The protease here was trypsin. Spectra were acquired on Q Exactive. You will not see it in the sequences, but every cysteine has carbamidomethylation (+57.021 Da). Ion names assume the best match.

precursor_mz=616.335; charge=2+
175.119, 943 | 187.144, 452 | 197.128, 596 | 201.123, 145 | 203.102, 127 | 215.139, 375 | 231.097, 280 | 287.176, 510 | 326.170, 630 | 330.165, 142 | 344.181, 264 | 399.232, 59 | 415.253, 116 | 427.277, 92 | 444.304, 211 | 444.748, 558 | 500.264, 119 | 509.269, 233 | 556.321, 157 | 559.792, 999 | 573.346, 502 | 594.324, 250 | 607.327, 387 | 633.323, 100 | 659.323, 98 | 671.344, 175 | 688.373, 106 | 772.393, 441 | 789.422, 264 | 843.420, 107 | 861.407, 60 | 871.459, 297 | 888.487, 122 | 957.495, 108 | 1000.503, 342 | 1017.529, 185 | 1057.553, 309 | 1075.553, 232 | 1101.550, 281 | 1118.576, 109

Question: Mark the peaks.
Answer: 175.119 is y1+, 444.304 is y3+, 573.346 is y4+, 688.373 is y5+, 789.422 is y6+, 888.487 is y7+, 444.748 is y7++, 1017.529 is y8+, 509.269 is y8++, 1118.576 is y9+, 559.792 is y9++, 215.139 is b2+, 344.181 is b3+, 659.323 is b6+, 1057.553 is b9+, 427.277 is y3-NH3+, 556.321 is y4-NH3+, 671.344 is y5-NH3+, 772.393 is y6-NH3+, 871.459 is y7-NH3+, 1000.503 is y8-NH3+, 500.264 is y8-H2O++, 1101.550 is y9-NH3+, 197.128 is b2-H2O+, 326.170 is b3-H2O+, 187.144 is a2+, 607.327 is p-H2O++, 201.123 is internal-VT, 203.102 is internal-TE-CO, 231.097 is internal-TE, 330.165 is internal-TEV, 399.232 is internal-ELR

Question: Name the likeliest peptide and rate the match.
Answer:
* ITEVTDELRR (high, 99%)

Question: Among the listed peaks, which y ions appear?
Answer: y1, y3, y4, y5, y6, y7, y8 and y9.